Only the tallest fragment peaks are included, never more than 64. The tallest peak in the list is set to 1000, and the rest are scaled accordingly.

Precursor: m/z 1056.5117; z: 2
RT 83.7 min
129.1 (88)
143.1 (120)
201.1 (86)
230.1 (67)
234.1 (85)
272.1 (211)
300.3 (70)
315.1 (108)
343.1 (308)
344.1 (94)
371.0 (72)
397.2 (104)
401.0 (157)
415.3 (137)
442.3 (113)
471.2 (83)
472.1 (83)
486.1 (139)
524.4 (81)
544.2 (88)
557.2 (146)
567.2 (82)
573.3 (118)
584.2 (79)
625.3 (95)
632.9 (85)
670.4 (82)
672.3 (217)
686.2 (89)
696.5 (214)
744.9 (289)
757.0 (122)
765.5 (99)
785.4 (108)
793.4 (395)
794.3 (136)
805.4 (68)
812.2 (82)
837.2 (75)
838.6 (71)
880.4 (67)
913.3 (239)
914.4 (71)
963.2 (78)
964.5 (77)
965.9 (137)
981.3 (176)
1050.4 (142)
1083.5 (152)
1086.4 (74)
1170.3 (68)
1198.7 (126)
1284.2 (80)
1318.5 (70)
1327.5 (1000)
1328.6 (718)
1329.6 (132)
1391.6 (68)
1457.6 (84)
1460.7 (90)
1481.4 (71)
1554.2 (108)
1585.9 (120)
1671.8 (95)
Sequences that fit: {"AAEAVDDIPFGITSSDAAFSK": "confident"}
Elemental formula: C93H142N22O34; Precursor mass error: +1.4 ppm; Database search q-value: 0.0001; Protein: Protein disulfide-isomerase (p4hb.S, Q7SY98); Location: 175-195; Taxon: Xenopus laevis; Order not fixed by the main ion series: P9-F10, T13-F19, S20-K21
Matched peaks:
* 1327.5 = y13
* 1328.6 = y13 13C
* 343.1 = b4
* 913.3 = y9
* 672.3 = b7
* 272.1 = b3
* 1083.5 = y11
* 557.2 = b6
* 143.1 = b2
* 442.3 = b5
* 315.1 = a4
* 785.4 = b8
* 129.1 = y1-H2O
* 234.1 = y2
* 1086.4 = b11
* 914.4 = y9 13C

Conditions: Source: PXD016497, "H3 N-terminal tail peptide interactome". The specimen is from Xenopus laevis. Digestion: trypsin. The fragmentation method was HCD, and the measurements were made on Orbitrap Fusion. Fragment tolerance: 0.5 m/z.